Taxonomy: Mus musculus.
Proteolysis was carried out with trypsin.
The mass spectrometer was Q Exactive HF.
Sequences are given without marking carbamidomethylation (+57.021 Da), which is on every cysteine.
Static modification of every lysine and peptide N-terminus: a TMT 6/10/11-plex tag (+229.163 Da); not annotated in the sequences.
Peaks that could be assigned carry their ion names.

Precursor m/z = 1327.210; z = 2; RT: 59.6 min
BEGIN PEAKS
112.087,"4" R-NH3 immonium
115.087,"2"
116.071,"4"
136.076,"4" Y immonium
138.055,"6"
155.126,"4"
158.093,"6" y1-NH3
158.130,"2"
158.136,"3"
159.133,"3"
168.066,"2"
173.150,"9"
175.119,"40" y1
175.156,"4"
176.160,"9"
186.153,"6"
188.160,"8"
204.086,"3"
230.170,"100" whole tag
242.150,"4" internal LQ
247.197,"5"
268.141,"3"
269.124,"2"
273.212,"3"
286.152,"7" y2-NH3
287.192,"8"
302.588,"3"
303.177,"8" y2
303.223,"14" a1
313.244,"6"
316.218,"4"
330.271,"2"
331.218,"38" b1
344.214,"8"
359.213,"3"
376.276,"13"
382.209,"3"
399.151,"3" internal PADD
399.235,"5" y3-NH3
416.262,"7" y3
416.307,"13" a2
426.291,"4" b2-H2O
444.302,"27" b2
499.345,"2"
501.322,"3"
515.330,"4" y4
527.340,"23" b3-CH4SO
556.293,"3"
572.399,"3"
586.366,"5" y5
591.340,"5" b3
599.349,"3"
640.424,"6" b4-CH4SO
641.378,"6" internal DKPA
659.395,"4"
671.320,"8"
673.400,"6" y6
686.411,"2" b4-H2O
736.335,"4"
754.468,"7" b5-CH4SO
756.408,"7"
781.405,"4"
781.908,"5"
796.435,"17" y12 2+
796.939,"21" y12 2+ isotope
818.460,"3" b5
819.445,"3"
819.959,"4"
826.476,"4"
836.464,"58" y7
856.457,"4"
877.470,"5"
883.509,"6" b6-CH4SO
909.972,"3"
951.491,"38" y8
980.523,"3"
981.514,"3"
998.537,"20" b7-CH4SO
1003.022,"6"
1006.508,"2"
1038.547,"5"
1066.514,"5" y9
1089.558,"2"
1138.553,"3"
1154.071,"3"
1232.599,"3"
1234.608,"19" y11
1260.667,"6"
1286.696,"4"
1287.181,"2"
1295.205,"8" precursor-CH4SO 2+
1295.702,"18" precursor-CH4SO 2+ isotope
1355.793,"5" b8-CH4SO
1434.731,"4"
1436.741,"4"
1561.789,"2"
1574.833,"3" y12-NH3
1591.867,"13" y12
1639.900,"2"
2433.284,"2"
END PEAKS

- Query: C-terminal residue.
  R = arginine.

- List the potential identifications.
  TLM[Oxidation]LNEDKPADDYSAVLQR
Posterior probability: 99%

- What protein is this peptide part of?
  Sarcalumenin (Srl, Q7TQ48), residues 40 to 58.